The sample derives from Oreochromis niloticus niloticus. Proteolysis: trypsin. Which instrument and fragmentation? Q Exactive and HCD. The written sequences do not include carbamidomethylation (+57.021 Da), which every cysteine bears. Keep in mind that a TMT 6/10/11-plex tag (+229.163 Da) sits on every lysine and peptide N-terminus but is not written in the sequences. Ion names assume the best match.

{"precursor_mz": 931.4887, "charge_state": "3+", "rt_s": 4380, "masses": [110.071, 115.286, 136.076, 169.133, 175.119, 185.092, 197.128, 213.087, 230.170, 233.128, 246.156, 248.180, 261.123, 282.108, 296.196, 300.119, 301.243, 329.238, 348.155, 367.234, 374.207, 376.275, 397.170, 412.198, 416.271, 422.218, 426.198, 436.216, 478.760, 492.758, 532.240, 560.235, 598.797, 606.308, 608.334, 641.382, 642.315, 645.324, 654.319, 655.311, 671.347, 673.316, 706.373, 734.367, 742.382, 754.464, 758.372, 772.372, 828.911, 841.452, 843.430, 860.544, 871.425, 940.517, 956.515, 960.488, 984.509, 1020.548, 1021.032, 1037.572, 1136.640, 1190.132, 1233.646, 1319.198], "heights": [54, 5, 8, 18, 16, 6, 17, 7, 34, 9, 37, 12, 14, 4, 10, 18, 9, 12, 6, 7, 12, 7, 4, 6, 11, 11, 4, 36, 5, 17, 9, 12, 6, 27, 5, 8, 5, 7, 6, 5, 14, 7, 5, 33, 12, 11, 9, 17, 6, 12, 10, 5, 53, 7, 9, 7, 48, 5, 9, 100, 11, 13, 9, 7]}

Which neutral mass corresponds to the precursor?
With 1.00728 as the proton mass, (m/z − 1.00728) × 3 = 2791.444 Da.

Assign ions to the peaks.
y_1: 175.119
y_2: 246.156
y_6: 671.347
y_7: 742.382
y_8: 841.452
y_9: 940.517
y_10: 1037.572
y_11: 1136.640
b_3: 606.308
b_4: 734.367
b_5: 871.425
b_5^2: 436.216
b_6: 984.509
b_6^2: 492.758
b_8^2: 598.797
b_9^2: 642.315
b_11^2: 772.372
b_12^2: 828.911
y_6-NH3: 654.319
y_10-NH3: 1020.548
a_4: 706.373
a_5: 843.430
a_6: 956.515
int(VP-CO): 169.133
int(SP): 185.092
int(VP): 197.128
int(PD): 213.087
int(PY-CO): 233.128
int(PY): 261.123
int(PDS-H2O): 282.108
int(VPV): 296.196
int(PDS): 300.119
int(SPY): 348.155
int(PVVA): 367.234
int(PYL): 374.207
int(PDSP): 397.170
int(PVND): 426.198
int(PDSPY): 560.235
int(PDSPYL): 673.316
imm(H): 110.071
imm(Y): 136.076
whole tag: 230.170

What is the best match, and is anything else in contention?
FNDQHIPDSPYLVPVVAPVNDAR
Match confidence: 0.99

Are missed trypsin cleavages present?
It has none.

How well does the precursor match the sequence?
The m/z calculates to 931.4905, so the error is -1.9 ppm.